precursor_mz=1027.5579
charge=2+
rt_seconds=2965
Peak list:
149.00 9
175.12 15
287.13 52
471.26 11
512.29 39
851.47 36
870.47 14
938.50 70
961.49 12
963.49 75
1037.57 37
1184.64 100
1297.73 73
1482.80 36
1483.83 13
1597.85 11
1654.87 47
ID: TGQIGDGKIFVSPIEHTVR
Confidence in the match: very strong, 99%
Modified residues: none | Calculated mass: 2053.0956 Da | Bond coverage: 10 of 18 | Protein: Nitrogen regulatory protein P-II (SAMN04488557_3300, A0A1I7NSQ5) | Protein positions: 83-101 | Measured neutral mass: 2053.101 Da
Assigned peaks: [(175.12, "y1"), (287.13, "b3"), (512.29, "y4"), (851.47, "y7"), (870.47, "b9"), (938.50, "y8"), (1037.57, "y9"), (1184.64, "y10"), (1297.73, "y11"), (1597.85, "y14"), (1654.87, "y15")]

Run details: organism=Hyphomicrobium sp. MC8b. Sample details: strain: MC8b; material: cells; medium: mineral minimal medium; time: exponential phase; genome: PRJEB40967. Digestion: trypsin. Data acquired on Q Exactive HF.